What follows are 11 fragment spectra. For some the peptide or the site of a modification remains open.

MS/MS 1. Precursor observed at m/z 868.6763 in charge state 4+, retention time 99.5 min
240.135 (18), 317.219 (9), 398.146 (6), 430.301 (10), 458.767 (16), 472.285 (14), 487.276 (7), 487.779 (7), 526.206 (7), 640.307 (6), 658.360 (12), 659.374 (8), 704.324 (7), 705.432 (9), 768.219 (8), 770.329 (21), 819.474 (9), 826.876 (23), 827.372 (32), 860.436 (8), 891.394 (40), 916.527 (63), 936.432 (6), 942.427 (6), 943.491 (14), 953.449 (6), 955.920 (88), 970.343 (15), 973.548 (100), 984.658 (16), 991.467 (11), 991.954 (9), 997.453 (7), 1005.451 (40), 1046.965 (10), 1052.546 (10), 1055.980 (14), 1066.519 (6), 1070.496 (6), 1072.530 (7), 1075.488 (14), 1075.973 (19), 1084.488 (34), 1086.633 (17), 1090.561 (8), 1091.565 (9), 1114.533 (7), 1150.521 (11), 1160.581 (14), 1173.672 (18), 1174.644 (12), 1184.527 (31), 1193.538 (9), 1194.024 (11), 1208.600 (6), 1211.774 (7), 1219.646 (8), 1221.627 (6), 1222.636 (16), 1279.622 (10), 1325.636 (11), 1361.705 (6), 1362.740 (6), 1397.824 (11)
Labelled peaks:
317.219 → y3 +GLK
430.301 → y4 +L
705.432 → y6 +FQ
819.474 → y7 +N
916.527 → y8 +P
458.767 → y8^2
973.548 → y9 +G
487.276 → y9^2
1086.633 → y10 +I
1173.672 → y11 +S
398.146 → b3 +YD(-h2o)H
526.206 → b4 +Q
970.343 → b8
770.329 → b12^2
826.876 → b13^2 +I
891.394 → b14^2 +E
955.920 → b15^2 +E
1005.451 → b16^2 +V
1055.980 → b17^2 +T
704.324 → b17^3
1084.488 → b18^2 +G
1193.538 → b20^2 +MS
1046.965 → b17-18^2
1075.488 → b18-18^2
1075.973 → b18-17^2
1184.527 → b20-18^2
487.779 → y9^2+i
827.372 → b13^2+i
Peptide: YD(-h2o)HQAEEDLRNWIEEVTGMSIGPNFQLGLK
Match probability: 0.80
Observed mass: 3470.676 Da

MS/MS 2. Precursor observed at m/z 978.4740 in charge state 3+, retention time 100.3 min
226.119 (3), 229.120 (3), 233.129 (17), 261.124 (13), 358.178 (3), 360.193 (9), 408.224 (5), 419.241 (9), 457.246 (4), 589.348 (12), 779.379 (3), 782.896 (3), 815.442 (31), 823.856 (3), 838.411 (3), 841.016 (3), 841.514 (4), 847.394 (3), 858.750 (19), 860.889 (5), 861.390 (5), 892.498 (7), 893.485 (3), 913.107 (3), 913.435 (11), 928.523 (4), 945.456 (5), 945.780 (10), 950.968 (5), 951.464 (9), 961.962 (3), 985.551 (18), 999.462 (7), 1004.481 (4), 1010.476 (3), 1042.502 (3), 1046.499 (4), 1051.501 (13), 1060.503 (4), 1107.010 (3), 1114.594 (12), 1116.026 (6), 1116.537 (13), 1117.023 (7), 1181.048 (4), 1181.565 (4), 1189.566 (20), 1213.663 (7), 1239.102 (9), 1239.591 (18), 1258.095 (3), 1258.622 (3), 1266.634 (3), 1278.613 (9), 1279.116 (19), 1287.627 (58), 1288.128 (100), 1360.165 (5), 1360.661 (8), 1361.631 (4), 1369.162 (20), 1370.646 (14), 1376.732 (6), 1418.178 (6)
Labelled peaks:
419.241 → y3 +PFR
589.348 → y5 +GI
815.442 → y7 +PE
408.224 → y7^2
928.523 → y8 +L
985.551 → y9 +G
1114.594 → y10 +E
1213.663 → y11 +V
1376.732 → y12 +Y
950.968 → y16^2
1051.501 → y18^2 +SN
1116.026 → y19^2 +E
1189.566 → y20^2 +F
1239.102 → y21^2 +V
1287.627 → y22^2 +P
858.750 → y22^3
1369.162 → y23^2 +Y
913.107 → y23^3
945.456 → y24^3 +P
360.193 → b3 +VPY
457.246 → b4 +P
999.462 → y17-17^2
1042.502 → y18-18^2
1107.010 → y19-18^2
1181.048 → y20-17^2
1278.613 → y22-18^2
1279.116 → y22-17^2
1360.165 → y23-18^2
229.120 → internal VE
233.129 → internal PY-28
261.124 → internal PY
358.178 → internal PYP
951.464 → y16^2+i
1116.537 → y19^2+i
1288.128 → y22^2+i
1360.661 → y23-18^2+i
Peptide: VPYPVFESNPEFLYVEGLPEGIPFR and a calcium ion in place of two protons (+37.947 Da), position not fixed by the fragments
Match probability: 0.90
Source protein: General transcription factor II-I (GTF2I, P78347) | Observed mass: 2932.400 Da

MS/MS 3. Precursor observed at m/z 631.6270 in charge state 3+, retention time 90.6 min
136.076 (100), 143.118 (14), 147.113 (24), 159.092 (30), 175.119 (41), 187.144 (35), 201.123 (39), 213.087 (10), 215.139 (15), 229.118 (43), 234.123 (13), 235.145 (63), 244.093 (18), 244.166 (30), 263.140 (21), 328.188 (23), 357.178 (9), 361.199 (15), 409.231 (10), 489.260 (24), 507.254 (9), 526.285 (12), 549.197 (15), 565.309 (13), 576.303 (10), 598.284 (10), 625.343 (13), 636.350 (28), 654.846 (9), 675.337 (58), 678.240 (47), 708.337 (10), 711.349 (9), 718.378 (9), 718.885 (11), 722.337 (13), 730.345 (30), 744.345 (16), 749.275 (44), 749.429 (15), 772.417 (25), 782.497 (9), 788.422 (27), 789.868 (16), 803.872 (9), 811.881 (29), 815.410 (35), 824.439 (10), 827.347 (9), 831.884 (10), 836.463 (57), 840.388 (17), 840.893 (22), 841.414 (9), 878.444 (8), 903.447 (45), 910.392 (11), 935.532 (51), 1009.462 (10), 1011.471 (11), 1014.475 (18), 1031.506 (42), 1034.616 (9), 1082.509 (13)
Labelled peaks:
175.119 → y1 +R
361.199 → y2 +W
489.260 → y3 +Q
675.337 → y4 +W
788.422 → y5 +L
903.447 → y6 +D
1031.506 → y7 +Q
549.197 → b4
678.240 → b5 +E
749.275 → b6 +A
1014.475 → y7-17
507.254 → y7-18^2
357.178 → internal IQD
159.092 → Imm-W
Peptide: (cam)-M(ox)TDQEAIQDLWQWR
Match probability: 0.60
Not ruled out: M(ox)TD(cam)QEAIQDLWQWR [0.10]
Localization is not certain.
Observed mass: 1891.859 Da

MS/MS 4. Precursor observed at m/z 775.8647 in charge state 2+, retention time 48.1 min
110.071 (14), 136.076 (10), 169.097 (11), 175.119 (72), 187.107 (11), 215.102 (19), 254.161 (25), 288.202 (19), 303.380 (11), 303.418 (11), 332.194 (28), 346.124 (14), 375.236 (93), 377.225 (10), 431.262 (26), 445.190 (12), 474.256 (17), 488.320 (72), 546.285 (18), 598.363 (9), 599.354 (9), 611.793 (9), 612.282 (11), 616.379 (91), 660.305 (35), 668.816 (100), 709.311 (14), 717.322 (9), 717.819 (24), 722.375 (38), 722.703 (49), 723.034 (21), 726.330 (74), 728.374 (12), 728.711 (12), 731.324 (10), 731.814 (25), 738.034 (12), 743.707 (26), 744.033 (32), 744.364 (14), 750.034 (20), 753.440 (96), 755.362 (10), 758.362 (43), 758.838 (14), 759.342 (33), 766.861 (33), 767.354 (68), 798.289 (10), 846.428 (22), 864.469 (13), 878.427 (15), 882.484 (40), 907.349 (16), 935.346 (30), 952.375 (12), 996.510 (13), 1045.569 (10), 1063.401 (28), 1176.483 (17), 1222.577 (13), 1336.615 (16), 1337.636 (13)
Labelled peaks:
175.119 → y1 +R
288.202 → y2 +L
375.236 → y3 +S
488.320 → y4 +L
616.379 → y5 +Q
753.440 → y6 +H
377.225 → y6^2
882.484 → y7 +E
996.510 → y8 +N
1222.577 → y10 +D(-h2o)E
611.793 → y10^2
1336.615 → y11 +N
668.816 → y11^2
726.330 → y12^2 +D
215.102 → b2 +VD
798.289 → b7
935.346 → b8 +H
1063.401 → b9 +Q
1176.483 → b10 +L
598.363 → y5-18
599.354 → y5-17
864.469 → y7-18
660.305 → y11-17^2
717.322 → y12-18^2
717.819 → y12-17^2
187.107 → a2
907.349 → a8
766.861 → precursor-18^2
767.354 → precursor-17^2
110.071 → Imm-H
Peptide: VDND(-h2o)ENEHQLSLR
Match probability: 0.60
Not ruled out: VDNDE(-h2o)NEHQLSLR [0.25]
Localization is not certain.
Source protein: Nucleophosmin (NPM1, P06748) | Observed mass: 1549.715 Da

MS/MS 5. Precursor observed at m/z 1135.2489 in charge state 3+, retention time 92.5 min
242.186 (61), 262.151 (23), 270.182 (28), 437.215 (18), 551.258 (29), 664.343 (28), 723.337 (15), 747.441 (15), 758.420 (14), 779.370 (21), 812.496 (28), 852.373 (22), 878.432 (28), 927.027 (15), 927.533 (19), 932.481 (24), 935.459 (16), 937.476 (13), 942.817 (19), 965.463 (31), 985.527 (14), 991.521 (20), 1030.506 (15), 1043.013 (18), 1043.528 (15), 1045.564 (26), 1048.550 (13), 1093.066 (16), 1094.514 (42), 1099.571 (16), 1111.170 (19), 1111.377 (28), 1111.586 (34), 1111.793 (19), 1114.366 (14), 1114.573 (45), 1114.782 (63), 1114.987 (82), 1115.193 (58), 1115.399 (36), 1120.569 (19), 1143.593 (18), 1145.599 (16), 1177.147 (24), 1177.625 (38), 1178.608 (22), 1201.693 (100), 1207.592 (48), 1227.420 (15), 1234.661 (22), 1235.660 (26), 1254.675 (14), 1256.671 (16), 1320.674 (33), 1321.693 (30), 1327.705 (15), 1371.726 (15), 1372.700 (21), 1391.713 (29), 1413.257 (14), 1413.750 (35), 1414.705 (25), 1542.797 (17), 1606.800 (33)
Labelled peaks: none made
Peptide: none found
Observed mass: 3402.725 Da

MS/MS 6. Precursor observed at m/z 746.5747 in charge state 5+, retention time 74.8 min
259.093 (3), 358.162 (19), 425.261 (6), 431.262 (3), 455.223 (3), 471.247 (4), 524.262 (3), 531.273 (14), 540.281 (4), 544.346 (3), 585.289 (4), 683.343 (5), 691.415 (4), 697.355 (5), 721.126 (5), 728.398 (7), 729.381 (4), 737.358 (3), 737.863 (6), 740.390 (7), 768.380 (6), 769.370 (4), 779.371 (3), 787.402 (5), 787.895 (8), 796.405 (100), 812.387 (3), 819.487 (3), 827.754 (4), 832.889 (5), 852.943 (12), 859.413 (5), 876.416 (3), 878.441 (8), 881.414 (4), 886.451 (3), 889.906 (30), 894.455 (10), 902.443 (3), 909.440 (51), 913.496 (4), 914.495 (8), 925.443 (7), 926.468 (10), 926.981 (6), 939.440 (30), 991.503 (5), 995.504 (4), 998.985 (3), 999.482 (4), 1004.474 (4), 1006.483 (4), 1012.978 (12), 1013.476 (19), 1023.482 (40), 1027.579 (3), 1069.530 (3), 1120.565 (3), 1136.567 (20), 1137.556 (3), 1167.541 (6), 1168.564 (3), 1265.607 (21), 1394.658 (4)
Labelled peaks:
425.261 → y3 +LHR
540.281 → y4 +D
683.343 → y5 +E(me)
1136.567 → y9
697.355 → y11^2 +TR
796.405 → y13^2 +PT
531.273 → y13^3
852.943 → y14^2 +L
926.468 → y15^2 +F
524.262 → b4
859.413 → b7 +YTA
832.889 → b13^2
889.906 → b14^2 +N
939.440 → b15^2 +V
1012.978 → b16^2 +F
1069.530 → b17^2 +L
1168.564 → b19^2 +PT
779.371 → b19^3
787.402 → y13-18^2
787.895 → y13-17^2
1004.474 → b16-17^2
259.093 → internal E(me)D
358.162 → internal VE(me)D
471.247 → internal VE(me)DL
1013.476 → b16^2+i
Peptide: WTVHYTAPWHQQENVFLPTTRPPC(cam)VE(me)DLHR
Match probability: 0.30
Not ruled out: WTVHYTAPWHQQENVFLPTTRPPC(cam)VED(me)LHR [0.10]
Localization is not certain.
Observed mass: 3727.837 Da

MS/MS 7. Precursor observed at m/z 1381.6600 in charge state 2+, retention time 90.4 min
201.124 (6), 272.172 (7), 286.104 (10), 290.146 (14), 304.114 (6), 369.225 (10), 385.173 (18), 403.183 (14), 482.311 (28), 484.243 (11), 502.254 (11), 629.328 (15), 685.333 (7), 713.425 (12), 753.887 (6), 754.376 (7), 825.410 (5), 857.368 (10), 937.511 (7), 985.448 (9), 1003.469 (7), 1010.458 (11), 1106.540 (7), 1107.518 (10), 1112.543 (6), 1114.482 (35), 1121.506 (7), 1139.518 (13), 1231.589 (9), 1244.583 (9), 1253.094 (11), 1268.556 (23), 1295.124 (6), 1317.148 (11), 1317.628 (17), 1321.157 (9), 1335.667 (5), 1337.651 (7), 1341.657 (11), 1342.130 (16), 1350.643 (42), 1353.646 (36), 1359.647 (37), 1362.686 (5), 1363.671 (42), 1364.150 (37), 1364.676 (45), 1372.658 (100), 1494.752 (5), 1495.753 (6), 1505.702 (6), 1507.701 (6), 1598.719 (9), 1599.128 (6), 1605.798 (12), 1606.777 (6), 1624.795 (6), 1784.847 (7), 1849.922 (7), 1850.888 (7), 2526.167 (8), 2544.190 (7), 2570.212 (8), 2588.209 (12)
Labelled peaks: none made
Peptide: unassigned
Observed mass: 2761.305 Da

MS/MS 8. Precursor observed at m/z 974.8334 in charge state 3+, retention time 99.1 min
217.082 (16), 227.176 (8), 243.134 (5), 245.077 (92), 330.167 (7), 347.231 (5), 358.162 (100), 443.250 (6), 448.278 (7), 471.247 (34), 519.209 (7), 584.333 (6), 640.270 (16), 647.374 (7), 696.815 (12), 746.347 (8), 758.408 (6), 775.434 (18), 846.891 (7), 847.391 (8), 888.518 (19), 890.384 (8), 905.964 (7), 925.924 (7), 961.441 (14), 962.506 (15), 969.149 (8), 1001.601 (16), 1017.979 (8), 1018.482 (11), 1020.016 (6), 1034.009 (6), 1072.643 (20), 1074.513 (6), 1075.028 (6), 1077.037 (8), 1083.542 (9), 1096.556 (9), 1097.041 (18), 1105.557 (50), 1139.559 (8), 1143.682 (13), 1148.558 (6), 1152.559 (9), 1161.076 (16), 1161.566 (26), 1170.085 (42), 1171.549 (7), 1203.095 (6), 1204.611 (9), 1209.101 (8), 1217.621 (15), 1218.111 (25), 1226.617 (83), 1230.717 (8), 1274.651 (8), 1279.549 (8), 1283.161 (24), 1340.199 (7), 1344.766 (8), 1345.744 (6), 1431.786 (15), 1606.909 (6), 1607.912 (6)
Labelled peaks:
347.231 → y3 +TVK
448.278 → y4 +T
647.374 → y6 +QA
775.434 → y7 +Q
888.518 → y8 +I
1001.601 → y9 +L
1072.643 → y10 +A
1143.682 → y11 +A
1230.717 → y12 +S
1344.766 → y13 +N
1431.786 → y14 +S
905.964 → y17^2 +E(k)LV
962.506 → y18^2 +I
1020.016 → y19^2 +D
1077.037 → y20^2 +N
1105.557 → y21^2 +G
1170.085 → y22^2 +E
1226.617 → y23^2 +L
1283.161 → y24^2 +I
245.077 → b2 +DE
358.162 → b3 +L
471.247 → b4 +I
584.333 → b5 +L
1279.549 → b11
758.408 → y7-17
1096.556 → y21-18^2
1097.041 → y21-17^2
1161.076 → y22-18^2
1161.566 → y22-17^2
1217.621 → y23-18^2
1218.111 → y23-17^2
1274.651 → y24-17^2
217.082 → a2
330.167 → a3
443.250 → a4
969.149 → precursor-17^3
227.176 → internal LI
243.134 → internal EL
Peptide: DELILEGNDIELVSNSAALIQQATTVK plus a potassium ion in place of a proton (+37.956 Da), site not determined
Match probability: 0.90
Source protein: Large ribosomal subunit protein uL6 (RPL9, P32969) | Observed mass: 2921.478 Da

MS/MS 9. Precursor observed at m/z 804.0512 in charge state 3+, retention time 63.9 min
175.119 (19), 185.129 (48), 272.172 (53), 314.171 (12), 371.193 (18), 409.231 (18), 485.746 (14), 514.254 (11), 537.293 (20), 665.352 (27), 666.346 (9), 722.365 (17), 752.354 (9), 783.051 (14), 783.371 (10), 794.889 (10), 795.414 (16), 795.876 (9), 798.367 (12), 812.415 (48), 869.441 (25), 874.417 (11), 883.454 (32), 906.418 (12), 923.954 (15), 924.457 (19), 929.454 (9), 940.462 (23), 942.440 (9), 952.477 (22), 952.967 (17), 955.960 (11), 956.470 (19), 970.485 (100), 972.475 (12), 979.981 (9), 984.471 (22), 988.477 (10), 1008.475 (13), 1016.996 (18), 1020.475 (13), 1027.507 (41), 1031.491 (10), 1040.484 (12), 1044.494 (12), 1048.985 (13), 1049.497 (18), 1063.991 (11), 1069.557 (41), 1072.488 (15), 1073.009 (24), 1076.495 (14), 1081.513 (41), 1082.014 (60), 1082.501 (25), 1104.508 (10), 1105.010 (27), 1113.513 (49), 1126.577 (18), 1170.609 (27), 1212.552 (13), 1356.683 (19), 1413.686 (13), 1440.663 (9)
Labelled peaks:
175.119 → y1 +R
272.172 → y2 +P
409.231 → y3 +H
537.293 → y4 +Q
665.352 → y5 +Q
812.415 → y6 +F
883.454 → y7 +A
970.485 → y8 +S
485.746 → y8^2
1069.557 → y9 +V
1170.609 → y10 +T
1356.683 → y11 +W
752.354 → y12^2 +M(ox)
906.418 → y14^2 +NH(cam)
955.960 → y15^2 +V
984.471 → y16^2 +G
1048.985 → y17^2 +E
1113.513 → y18^2 +E
185.129 → b2 +AI
314.171 → b3 +E
1440.663 → b12
952.477 → y8-18
923.954 → y15-64^2
1016.996 → y17-64^2
1040.484 → y17-17^2
1081.513 → y18-64^2
1104.508 → y18-18^2
1105.010 → y18-17^2
798.367 → precursor-17^3
924.457 → y15-64^2+i
956.470 → y15^2+i
1082.014 → y18-64^2+i
Peptide: AIEEGVNH(cam)M(ox)WTVSAFQQHPR
Match probability: 0.70
Observed mass: 2409.132 Da

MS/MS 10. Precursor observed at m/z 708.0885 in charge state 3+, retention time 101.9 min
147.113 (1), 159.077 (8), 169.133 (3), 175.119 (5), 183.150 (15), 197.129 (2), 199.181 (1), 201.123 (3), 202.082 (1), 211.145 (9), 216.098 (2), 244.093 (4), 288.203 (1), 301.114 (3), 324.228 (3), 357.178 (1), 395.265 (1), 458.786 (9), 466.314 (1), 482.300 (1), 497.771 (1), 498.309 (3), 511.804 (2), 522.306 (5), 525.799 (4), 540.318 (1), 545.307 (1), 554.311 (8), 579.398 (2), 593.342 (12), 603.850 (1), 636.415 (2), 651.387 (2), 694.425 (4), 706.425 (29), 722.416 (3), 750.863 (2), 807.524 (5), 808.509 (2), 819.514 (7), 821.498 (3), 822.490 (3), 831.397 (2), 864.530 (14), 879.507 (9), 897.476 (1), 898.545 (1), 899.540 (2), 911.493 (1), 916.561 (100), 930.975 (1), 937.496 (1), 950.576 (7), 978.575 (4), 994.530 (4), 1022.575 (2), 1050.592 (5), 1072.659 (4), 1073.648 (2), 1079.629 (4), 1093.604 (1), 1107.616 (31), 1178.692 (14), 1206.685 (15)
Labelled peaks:
175.119 → y1 +R
288.203 → y2 +L
522.306 → y4 +SF
593.342 → y5 +A
706.425 → y6 +L
819.514 → y7 +I
916.561 → y8 +P
458.786 → y8^2
1072.659 → y10 +GV
498.309 → b4
694.425 → b6 +PV
864.530 → b8 +LG
1050.592 → b9 +E(cam)
525.799 → b9^2
1107.616 → b10 +G
554.311 → b10^2
1206.685 → b11 +V
603.850 → b11^2
898.545 → y8-18
899.540 → y8-17
545.307 → b10-18^2
201.123 → a2
1079.629 → a10
1178.692 → a11
159.077 → internal AS
169.133 → internal PV-28
183.150 → internal PI-28
197.129 → internal PV
211.145 → internal PI
216.098 → internal GE(cam)-28
244.093 → internal GE(cam)
301.114 → internal GE(cam)G
324.228 → internal PIL
357.178 → internal LGE(cam)
395.265 → internal PILA
466.314 → internal LRPV
482.300 → internal PILAS
Peptide: IDLRPVLGE(cam)GVPILASFLR
Match probability: 0.75
Observed mass: 2121.244 Da

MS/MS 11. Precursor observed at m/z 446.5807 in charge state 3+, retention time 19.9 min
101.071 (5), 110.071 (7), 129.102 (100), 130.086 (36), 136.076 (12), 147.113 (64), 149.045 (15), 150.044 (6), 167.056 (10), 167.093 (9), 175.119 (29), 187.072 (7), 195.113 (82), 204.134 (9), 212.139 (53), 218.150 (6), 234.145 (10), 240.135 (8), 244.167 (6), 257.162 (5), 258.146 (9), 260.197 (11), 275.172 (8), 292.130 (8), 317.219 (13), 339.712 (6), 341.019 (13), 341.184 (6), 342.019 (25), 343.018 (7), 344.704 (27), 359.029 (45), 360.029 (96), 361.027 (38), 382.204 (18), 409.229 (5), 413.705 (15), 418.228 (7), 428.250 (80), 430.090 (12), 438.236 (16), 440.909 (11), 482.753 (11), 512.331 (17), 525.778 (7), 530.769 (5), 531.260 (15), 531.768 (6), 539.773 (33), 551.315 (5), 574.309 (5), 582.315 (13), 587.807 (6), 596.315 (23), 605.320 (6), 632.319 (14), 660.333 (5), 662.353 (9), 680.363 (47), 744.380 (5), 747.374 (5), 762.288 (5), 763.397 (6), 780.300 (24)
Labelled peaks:
147.113 → y1 +K
260.197 → y2 +L
632.319 → y5 +EEN
413.705 → y6^2 +H(cam)
512.331 → b4
418.228 → b6^2 +H(cam)E
482.753 → b7^2 +E
539.773 → b8^2 +N
596.315 → b9^2 +L
129.102 → y1-18
130.086 → y1-17
582.315 → y9-18^2
344.704 → b5-18^2
409.229 → b6-18^2
530.769 → b8-18^2
531.260 → b8-17^2
587.807 → b9-17^2
440.909 → precursor-17^3
110.071 → Imm-H
Peptide: RLNKH(cam)EENLK
Match probability: 0.70
Observed mass: 1336.720 Da

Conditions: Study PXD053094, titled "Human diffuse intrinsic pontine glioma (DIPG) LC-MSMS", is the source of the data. The material is from Homo sapiens. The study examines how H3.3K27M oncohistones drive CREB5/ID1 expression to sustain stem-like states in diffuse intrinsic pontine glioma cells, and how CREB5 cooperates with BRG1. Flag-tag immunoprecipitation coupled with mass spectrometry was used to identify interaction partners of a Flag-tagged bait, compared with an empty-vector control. Recorded for this sample: material: anti-Flag immunoprecipitate from whole-cell lysate; extract: Flag affinity pull-down, SDS-PAGE gel bands. Digestion of the proteins employed trypsin. Instrument: Q Exactive HF; fragmentation: HCD.